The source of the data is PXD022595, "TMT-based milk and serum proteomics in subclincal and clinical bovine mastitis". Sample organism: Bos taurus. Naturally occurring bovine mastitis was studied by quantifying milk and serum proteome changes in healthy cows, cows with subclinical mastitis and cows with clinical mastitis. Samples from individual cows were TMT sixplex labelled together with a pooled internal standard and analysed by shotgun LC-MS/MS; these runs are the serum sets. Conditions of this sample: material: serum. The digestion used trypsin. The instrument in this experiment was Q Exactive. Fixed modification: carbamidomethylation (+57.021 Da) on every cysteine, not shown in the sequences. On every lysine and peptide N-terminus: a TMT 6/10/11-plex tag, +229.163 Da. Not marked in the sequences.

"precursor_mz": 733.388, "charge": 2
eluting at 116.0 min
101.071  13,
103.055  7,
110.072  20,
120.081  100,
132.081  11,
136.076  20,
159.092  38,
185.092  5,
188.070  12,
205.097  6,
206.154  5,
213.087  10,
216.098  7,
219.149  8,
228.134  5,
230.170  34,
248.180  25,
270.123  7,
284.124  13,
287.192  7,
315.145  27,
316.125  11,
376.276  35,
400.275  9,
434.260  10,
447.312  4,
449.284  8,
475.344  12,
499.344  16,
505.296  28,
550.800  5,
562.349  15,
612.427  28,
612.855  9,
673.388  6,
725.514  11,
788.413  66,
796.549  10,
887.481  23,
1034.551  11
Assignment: GFAPADVFVQW
Chance of being right: 99%
Modified residues: only the fixed ones; Molecular formula: C69[13C]4H101N14[15N]O17; Calculated monoisotopic mass: 1464.7604 Da; Intensity explained: 57%; Bonds covered: 8 of 10; Precursor neutral mass: 1464.761 Da; Cleavage: one end was not made by the enzyme; Order taken from the database: P4-A5, V9-Q10
Identified fragments:
101.071  13 = imm(Q),
103.055  7 = none,
110.072  20 = none,
120.081  100 = imm(F),
132.081  11 = none,
136.076  20 = none,
159.092  38 = imm(W),
185.092  5 = none,
188.070  12 = none,
205.097  6 = y(1),
206.154  5 = none,
213.087  10 = none,
216.098  7 = none,
219.149  8 = none,
228.134  5 = VQ internal,
230.170  34 = tag ion,
248.180  25 = none,
270.123  7 = none,
284.124  13 = PAD internal,
287.192  7 = b(1),
315.145  27 = y(2)-H2O,
316.125  11 = y(2)-NH3,
376.276  35 = none,
400.275  9 = none,
434.260  10 = b(2),
447.312  4 = none,
449.284  8 = none,
475.344  12 = none,
499.344  16 = none,
505.296  28 = b(3),
550.800  5 = none,
562.349  15 = none,
612.427  28 = none,
612.855  9 = none,
673.388  6 = b(5),
725.514  11 = none,
788.413  66 = b(6),
796.549  10 = none,
887.481  23 = b(7),
1034.551  11 = b(8)